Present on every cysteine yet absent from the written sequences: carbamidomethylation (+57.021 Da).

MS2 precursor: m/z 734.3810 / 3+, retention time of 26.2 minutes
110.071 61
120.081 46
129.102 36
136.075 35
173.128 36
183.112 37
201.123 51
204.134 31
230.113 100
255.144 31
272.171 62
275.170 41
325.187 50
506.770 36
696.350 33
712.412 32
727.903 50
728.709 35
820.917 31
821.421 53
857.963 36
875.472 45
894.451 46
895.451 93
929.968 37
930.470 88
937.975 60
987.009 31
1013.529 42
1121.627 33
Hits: {"GATLAFSHGFSIHYNQVVPR": 0.90}
Modifications: none; Error: +1.5 ppm; Matched intensity: 59%; Measured neutral mass: 2200.121 Da; Order not fixed by the main ion series: G1-T3, S7-I12, N15-V18, P19-R20
Peak labels:
110.071 61 imm(H)
120.081 46 imm(F)
129.102 36 none
136.075 35 imm(Y)
173.128 36 internal-SI-CO
183.112 37 internal-SI-H2O
201.123 51 internal-SI
204.134 31 none
230.113 100 b3
255.144 31 y2-NH3
272.171 62 y2
275.170 41 none
325.187 50 b4-H2O
506.770 36 y8^2+
696.350 33 none
712.412 32 y6
727.903 50 none
728.709 35 p-NH3^3+
820.917 31 y14^2+
821.421 53 y14^2+ 13C
857.963 36 none
875.472 45 y7
894.451 46 y15^2+
895.451 93 none
929.968 37 y16^2+
930.470 88 none
937.975 60 none
987.009 31 none
1013.529 42 none
1121.627 33 none

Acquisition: The sample: material: biological traces on historical clothing; extract: SDS-PAGE single band, trypsin digest. The digesting enzyme was trypsin. Measurements were performed with Orbitrap Astral as the instrument.